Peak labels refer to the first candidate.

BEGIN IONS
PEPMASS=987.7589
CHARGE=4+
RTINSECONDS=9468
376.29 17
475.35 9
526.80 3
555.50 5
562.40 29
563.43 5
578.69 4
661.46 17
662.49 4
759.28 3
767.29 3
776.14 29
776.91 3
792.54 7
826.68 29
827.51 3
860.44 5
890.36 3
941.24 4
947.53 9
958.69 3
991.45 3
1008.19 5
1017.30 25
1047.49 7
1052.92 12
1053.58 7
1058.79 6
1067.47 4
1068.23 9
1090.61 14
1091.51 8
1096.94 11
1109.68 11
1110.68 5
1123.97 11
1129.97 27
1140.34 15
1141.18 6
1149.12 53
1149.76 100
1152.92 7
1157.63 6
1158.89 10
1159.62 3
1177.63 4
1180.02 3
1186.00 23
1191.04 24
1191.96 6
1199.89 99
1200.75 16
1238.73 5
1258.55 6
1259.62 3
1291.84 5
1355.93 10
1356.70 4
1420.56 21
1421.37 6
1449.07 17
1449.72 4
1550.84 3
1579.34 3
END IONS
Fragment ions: 376.29: y(1) | 475.35: y(2) | 526.80: y(7)^2+ | 555.50: y(8)^2+ | 562.40: y(3) | 563.43: y(3) iso1 | 661.46: y(4) | 662.49: y(4) iso1 | 776.14: y(12)^2+ | 792.54: y(5) | 826.68: y(13)^2+ | 1017.30: b(18)^2+ | 1067.47: b(19)^2+ | 1109.68: y(8) | 1110.68: y(8) iso1 | 1140.34: b(20)-H2O^2+ | 1149.12: b(20)^2+ | 1177.63: y(19)^2+ | 1191.04: b(21)-H2O^2+ or b(21)-NH3^2+ | 1199.89: b(21)^2+ | 1238.73: y(9) | 1291.84: b(23)^2+ | 1355.93: b(24)^2+ | 1420.56: b(25)^2+ | 1449.07: b(26)^2+ | 1550.84: y(12)
Ranking:
1. [TMT6plex]-GLVEPVNVVDNGDGTHTVTYTPSQEGPYMVSVK[TMT6plex] (confident)
Modified residues: a TMT 6/10/11-plex tag on the N-terminus and a TMT 6/10/11-plex tag on K33; Molecular formula: C168[13C]8H277N41[15N]2O57S; Mass error: +0.9 ppm; Explained intensity: 55%; Backbone bonds with an ion: 14 of 32; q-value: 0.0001; Protein's organism: Homo sapiens; Observed mass: 3947.006 Da; Order not fixed by the main ion series: G1-G14, T15-V18, P22-S23, P27-Y28

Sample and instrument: Organism(s): Homo sapiens. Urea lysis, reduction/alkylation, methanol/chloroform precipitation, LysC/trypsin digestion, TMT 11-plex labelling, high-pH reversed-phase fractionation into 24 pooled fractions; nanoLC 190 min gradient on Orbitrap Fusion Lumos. The proteins underwent trypsin digestion. Peptides were fragmented with CID and the spectra were recorded on Orbitrap Fusion Lumos. Fragment tolerance: 0.5 m/z.